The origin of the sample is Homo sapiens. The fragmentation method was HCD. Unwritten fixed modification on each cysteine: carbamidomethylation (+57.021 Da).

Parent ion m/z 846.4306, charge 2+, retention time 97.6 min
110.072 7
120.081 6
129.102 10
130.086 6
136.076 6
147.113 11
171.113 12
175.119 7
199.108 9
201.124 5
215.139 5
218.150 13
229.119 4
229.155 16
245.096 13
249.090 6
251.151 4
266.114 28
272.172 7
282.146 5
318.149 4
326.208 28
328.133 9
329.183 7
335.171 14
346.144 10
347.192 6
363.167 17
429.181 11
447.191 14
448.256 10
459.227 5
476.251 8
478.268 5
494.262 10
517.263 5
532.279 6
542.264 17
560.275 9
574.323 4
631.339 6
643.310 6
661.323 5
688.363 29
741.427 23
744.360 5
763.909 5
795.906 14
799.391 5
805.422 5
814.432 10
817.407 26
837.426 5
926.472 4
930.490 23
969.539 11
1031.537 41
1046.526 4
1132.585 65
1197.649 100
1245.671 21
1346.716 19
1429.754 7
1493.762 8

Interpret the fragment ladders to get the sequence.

The precursor is at m/z 846.4306, its charge is 2+, and its neutral mass is 1690.847 Da.

y fragments, read from the C-terminus, starting with one water and one proton (19.018):
y1 147.113: +128.095 = K
y2 218.150: +71.037 = A
y3 347.192: +129.042 = E
y5 574.323: +227.131 = a gap that could be A + R, or L/I + N, or Q + V
y6 631.339: +57.016 = G
y7 688.363: +57.024 = G
y8 817.407: +129.044 = E
y9 930.490: +113.083 = L/I
y10 1031.537: +101.047 = T
y11 1132.585: +101.048 = T
y12 1245.671: +113.086 = L/I
y13 1346.716: +101.045 = T
y14 1493.762: +147.046 = M(+15.99)
Remaining mass between the last y ion and MH+: 198.09 = a gap that could be P + T

b-ion series, N-terminus onward, starting at 1.007 (a proton):
b2 199.108: +198.101 = a gap that could be P + T
b3 346.144: +147.036 = M(+15.99)
b4 447.191: +101.047 = T
b5 560.275: +113.084 = L/I
b6 661.323: +101.048 = T

Combined: [198.101 Da]M[+15.9949]TLTTLEGG[227.131 Da]EAK. These steps give only the mass of each gap. L stands for leucine or isoleucine, which have the same mass.

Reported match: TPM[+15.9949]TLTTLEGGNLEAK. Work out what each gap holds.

198.101 = TP (calculated 198.100)
227.131 = NL (calculated 227.127)
Total: 1690.845 Da calculated, 1690.847 Da from the precursor.

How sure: near certain
What each peak is: 1132.585 (y11) | 1031.537 (y10) | 688.363 (y7) | 817.407 (y8) | 930.490 (y9) | 1245.671 (y12) | 1346.716 (y13) | 542.264 (b5-H2O) | 447.191 (b4) | 795.906 (y15^2) | 245.096 (internal PM[+15.9949]) | 218.150 (y2) | 171.113 (a2) | 429.181 (b4-H2O) | 147.113 (y1) | 346.144 (b3) | 129.102 (y1-H2O) | 814.432 (p-CH4SO^2) | 560.275 (b5) | 199.108 (b2) | 328.133 (b3-H2O) | 1493.762 (y14) | 1429.754 (y14-CH4SO) | 329.183 (y3-H2O) | 532.279 (a5) | 643.310 (b6-H2O) | 249.090 (internal M[+15.9949]T) | 347.192 (y3) | 631.339 (y6) | 130.086 (y1-NH3) | 459.227 (internal PM[+15.9949]TL) | 799.391 (y8-H2O) | 282.146 (b3-CH4SO) | 661.323 (b6) | 201.124 (y2-NH3) | 837.426 (p-H2O^2) | 744.360 (b7-H2O) | 763.909 (y15-CH4SO^2) | 215.139 (internal TL) | 574.323 (y5) | 318.149 (a3)